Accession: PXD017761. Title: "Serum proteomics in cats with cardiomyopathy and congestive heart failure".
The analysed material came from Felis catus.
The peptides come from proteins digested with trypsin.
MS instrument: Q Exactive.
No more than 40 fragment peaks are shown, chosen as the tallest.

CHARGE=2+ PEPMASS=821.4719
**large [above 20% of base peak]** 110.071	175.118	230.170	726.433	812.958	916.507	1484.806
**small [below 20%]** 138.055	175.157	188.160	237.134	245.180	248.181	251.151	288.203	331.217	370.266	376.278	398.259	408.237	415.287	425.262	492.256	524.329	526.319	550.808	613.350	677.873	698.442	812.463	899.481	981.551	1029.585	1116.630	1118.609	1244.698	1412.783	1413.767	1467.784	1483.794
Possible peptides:
  (+229.16)-PAQSLPASHVHLR | firm, 99%
PTMs: a TMT 6/10/11-plex tag on the N-terminus | Monoisotopic mass: 1640.9314 Da | Source protein: Alpha-2-macroglobulin (A2M, A0ABI7YCN6) | Protein positions: 563-575 | Taxon: Felis catus | Measured neutral mass: 1640.929 Da
Peak identities: {"whole tag": 230.17, "H immonium": 110.07, "y1": 175.12, "y8": 916.51, "precursor-NH3++": 812.96, "b5": 726.43, "b2": 398.26, "b3": 526.32, "b4": 613.35, "y3-NH3": 408.24, "b11++": 677.87, "a2": 370.27, "b9": 1118.61, "y10": 1116.63, "precursor-H2O++": 812.46, "b8": 981.55, "y3": 425.26, "HL internal": 251.15, "y11": 1244.70, "y2": 288.20, "a5": 698.44, "y4": 524.33, "b9-H2O++": 550.81, "HV internal": 237.13, "y8-NH3": 899.48, "y9": 1029.59, "PASHV internal": 492.26}